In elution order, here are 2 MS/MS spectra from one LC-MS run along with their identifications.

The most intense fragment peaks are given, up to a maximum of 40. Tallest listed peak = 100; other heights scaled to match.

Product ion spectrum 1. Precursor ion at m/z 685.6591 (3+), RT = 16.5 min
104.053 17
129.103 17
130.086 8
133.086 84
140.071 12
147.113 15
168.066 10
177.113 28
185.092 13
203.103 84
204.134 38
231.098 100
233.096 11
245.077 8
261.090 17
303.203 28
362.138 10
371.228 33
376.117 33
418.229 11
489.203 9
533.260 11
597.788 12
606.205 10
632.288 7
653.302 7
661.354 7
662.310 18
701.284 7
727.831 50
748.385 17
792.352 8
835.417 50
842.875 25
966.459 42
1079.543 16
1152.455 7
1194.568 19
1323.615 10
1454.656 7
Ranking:
1. QLRADM[Oxidation]EDLMSSKDDVGK at M+1 | almost certain, 99%
Fragment matches:
104.053 17 immonium M
129.103 17 y1-18
130.086 8 y1-17
133.086 84 unassigned
140.071 12 unassigned
147.113 15 y1
168.066 10 unassigned
177.113 28 unassigned
185.092 13 unassigned
203.103 84 unassigned
204.134 38 y2
231.098 100 unassigned
233.096 11 unassigned
245.077 8 unassigned
261.090 17 unassigned
303.203 28 y3
362.138 10 unassigned
371.228 33 unassigned
376.117 33 unassigned
418.229 11 y4
489.203 9 int EDLM
533.260 11 y5
597.788 12 y11^2
606.205 10 unassigned
632.288 7 unassigned
653.302 7 y12-18^2
661.354 7 y6
662.310 18 y12^2
701.284 7 unassigned
727.831 50 unassigned
748.385 17 y7
792.352 8 unassigned
835.417 50 y8
842.875 25 unassigned
966.459 42 y9
1079.543 16 y10
1152.455 7 unassigned
1194.568 19 y11
1323.615 10 y12
1454.656 7 unassigned

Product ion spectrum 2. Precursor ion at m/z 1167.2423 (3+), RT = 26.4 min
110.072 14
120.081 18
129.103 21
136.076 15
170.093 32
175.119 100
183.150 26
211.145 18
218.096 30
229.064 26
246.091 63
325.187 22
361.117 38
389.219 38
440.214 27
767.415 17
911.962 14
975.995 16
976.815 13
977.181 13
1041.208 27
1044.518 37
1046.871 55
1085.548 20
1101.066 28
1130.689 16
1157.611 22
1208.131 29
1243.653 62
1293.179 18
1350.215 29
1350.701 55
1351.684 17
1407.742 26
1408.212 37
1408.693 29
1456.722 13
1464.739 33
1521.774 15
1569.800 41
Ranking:
1. NMDPLNDNVATLLHQSSDRFVAELWKDVDR at M+1 | almost certain, 98%
Fragment matches:
110.072 14 immonium H
120.081 18 immonium F
129.103 21 unassigned
136.076 15 unassigned
170.093 32 unassigned
175.119 100 y1
183.150 26 int PL-28
211.145 18 int PL
218.096 30 a2
229.064 26 b2-17
246.091 63 b2
325.187 22 int PLN
361.117 38 b3
389.219 38 y3
440.214 27 int DPLN
767.415 17 y12^2
911.962 14 y15^2
975.995 16 y16^2
976.815 13 unassigned
977.181 13 unassigned
1041.208 27 unassigned
1044.518 37 y17^2
1046.871 55 y27^3
1085.548 20 unassigned
1101.066 28 y18^2
1130.689 16 unassigned
1157.611 22 y19^2
1208.131 29 y20^2
1243.653 62 y21^2
1293.179 18 y22^2
1350.215 29 y23^2
1350.701 55 unassigned
1351.684 17 unassigned
1407.742 26 unassigned
1408.212 37 unassigned
1408.693 29 unassigned
1456.722 13 unassigned
1464.739 33 y25^2
1521.774 15 unassigned
1569.800 41 y27^2

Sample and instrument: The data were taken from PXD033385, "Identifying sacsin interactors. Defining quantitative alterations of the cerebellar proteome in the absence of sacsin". Species in the dataset: Homo sapiens and Mus musculus. Sample details: strain: SH-SY5Y; material: SH-SY5Y cells differentiated into neurons; genotype: wild type; treatment: anti-sacsin immunoprecipitation; extract: sacsin immunoprecipitation eluate; method: Q Exactive HF. Digest: trypsin. Which fragmentation method? HCD.